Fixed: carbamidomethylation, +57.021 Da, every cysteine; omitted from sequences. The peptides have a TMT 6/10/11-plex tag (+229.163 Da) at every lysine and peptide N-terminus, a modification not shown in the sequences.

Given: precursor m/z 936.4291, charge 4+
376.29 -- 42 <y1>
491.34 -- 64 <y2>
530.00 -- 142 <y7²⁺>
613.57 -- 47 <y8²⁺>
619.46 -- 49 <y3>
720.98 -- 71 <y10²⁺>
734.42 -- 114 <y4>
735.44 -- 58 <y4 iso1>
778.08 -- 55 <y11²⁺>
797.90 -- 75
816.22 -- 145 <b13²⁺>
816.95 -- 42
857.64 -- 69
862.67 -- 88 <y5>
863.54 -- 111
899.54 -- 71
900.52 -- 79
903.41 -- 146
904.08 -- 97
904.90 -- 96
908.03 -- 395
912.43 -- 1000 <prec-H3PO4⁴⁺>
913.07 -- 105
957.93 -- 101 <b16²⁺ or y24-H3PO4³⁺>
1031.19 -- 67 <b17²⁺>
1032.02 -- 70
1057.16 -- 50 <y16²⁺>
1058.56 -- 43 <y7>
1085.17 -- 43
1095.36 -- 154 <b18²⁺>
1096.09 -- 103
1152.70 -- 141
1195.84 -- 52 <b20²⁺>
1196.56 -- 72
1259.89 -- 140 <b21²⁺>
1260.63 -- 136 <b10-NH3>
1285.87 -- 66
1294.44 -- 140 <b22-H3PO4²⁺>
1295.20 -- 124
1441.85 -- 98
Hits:
  EGETQGVAFEHESPADFQNSQS[+79.9663]PVQDQDK, fair, 80%
  EGETQGVAFEHESPADFQNS[+79.9663]QSPVQDQDK, speculative, 10%
From protein: RNA-binding protein 6 (RBM6, P78332) | Taxon: Homo sapiens

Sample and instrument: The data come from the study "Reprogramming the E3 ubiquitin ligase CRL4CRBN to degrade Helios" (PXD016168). Origin (species): Homo sapiens. Sample details: run type: fraction series; strain: Jurkat; material: cells; health: T-cell acute lymphoblastic leukemia cell line; time: 4 hours; tmt channels: vehicle (DMSO) x3, ALV1 1 µM, ALV2 1 µM; fraction: 9. Enzyme used for proteolysis: trypsin. For these measurements the instrument was Orbitrap Fusion Lumos and fragmentation was done by CID. Low-resolution MS/MS; allow 0.5 m/z on fragment masses.